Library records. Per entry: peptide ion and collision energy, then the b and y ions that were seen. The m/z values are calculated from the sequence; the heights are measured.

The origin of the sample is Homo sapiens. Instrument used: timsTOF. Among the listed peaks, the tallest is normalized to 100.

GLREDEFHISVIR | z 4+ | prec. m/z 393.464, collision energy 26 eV
	700.326 43.7 <b(6)>
	592.788 62.0 <b(10)²⁺>
	587.388 48.6 <y(5)>
	571.283 56.3 <b(5)>
	474.303 100.0 <y(4)>
	456.257 71.8 <b(4)>
	436.261 59.1 <y(7)²⁺>
	387.271 45.8 <y(3)>

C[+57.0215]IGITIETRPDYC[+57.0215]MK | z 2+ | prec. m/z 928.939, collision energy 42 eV
	1413.650 30.7 <y(11)>
	1312.602 34.2 <y(10)>
	1256.630 79.8 <b(11)>
	1070.476 75.4 <y(8)>
	545.275 42.1 <b(5)>
	438.184 57.0 <y(3)>
	278.153 100.0 <y(2)>

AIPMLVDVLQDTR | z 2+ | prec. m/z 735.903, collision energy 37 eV
	1296.687 29.0 <b(12)>
	1286.677 53.6 <y(11)>
	1189.625 28.1 <y(10)>
	1058.584 82.1 <y(9)>
	945.500 100.0 <y(8)>
	846.432 71.0 <y(7)>
	839.470 42.8 <b(8)>
	740.401 14.7 <b(7)>
	731.405 71.0 <y(6)>
	632.336 40.2 <y(5)>
	625.374 49.6 <b(6)>
	526.306 29.5 <b(5)>
	519.252 56.7 <y(4)>
	413.222 54.9 <b(4)>
	391.194 54.0 <y(3)>
	282.181 21.9 <b(3)>
	276.167 58.1 <y(2)>

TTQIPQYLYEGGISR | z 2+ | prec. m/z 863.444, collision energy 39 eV
	1282.643 85.8 <y(11)>
	1057.531 36.4 <y(9)>
	945.504 54.3 <b(8)>
	894.468 22.8 <y(8)>
	832.420 24.1 <b(7)>
	781.384 46.3 <y(7)>
	618.321 42.6 <y(6)>
	541.298 34.6 <b(5)>
	489.278 84.6 <y(5)>
	444.245 54.3 <b(4)>
	375.235 46.9 <y(3)>
	331.161 100.0 <b(3)>